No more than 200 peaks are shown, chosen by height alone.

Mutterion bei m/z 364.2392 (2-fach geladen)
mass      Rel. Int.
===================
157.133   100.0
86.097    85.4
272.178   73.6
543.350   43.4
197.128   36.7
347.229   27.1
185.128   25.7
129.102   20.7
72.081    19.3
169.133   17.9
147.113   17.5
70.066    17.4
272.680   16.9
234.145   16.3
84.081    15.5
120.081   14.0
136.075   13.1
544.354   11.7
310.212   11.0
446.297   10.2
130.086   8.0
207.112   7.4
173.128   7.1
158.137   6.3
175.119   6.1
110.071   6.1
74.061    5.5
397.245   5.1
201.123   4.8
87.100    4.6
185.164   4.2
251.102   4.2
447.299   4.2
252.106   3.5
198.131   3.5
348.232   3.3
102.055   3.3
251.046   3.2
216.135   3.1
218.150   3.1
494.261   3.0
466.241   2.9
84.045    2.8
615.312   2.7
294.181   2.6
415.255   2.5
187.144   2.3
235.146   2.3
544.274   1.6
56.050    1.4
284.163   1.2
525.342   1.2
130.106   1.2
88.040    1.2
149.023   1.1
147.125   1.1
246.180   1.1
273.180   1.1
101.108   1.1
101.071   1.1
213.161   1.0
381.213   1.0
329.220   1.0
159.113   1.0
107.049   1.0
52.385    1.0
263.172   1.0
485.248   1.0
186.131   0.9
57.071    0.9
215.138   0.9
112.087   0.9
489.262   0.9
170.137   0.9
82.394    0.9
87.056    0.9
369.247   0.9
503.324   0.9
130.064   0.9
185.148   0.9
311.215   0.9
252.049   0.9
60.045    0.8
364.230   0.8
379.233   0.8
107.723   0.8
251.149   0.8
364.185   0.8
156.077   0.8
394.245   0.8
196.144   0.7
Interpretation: ALPVISK 99%
PTMs: none | Precursor error: -0.2 ppm | Backbone bonds with an ion: 5 of 6 | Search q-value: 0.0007 | Neutral mass: 726.464 Da
Identified fragments: 60.045 (Imm-S), 70.066 (Imm-P), 72.081 (Imm-V), 84.081 (Imm-K-NH3), 86.097 (Imm-L/I), 87.100 (Imm-L/I iso1), 101.108 (Imm-K), 129.102 (y1-H2O), 130.086 (y1-NH3), 130.106 (y1-H2O iso1), 147.113 (y1), 157.133 (a2), 158.137 (a2 iso1), 169.133 (internal PV-CO), 170.137 (internal PV-CO iso1), 173.128 (internal IS-CO), 185.128 (b2), 185.164 (internal VI-CO), 186.131 (b2 iso1), 197.128 (internal PV), 198.131 (internal PV iso1), 201.123 (internal IS), 213.161 (internal VI), 215.138 (y4-NH3++), 216.135 (y2-H2O), 234.145 (y2), 235.146 (y2 iso1), 263.172 (y5-H2O++), 272.178 (y5++), 272.680 (y5++ iso1), 273.180 (y5++ iso2), 310.212 (internal LPV), 311.215 (internal LPV iso1), 329.220 (y3-H2O), 347.229 (y3), 348.232 (y3 iso1), 397.245 (internal PVIS), 446.297 (y4), 447.299 (y4 iso1), 525.342 (y5-H2O), 543.350 (y5), 544.354 (y5 iso1)

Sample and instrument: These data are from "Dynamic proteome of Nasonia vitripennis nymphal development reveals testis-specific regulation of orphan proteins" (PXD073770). Organism: Nasonia vitripennis. The proteins were cleaved with trypsin. Which instrument? Q Exactive HF.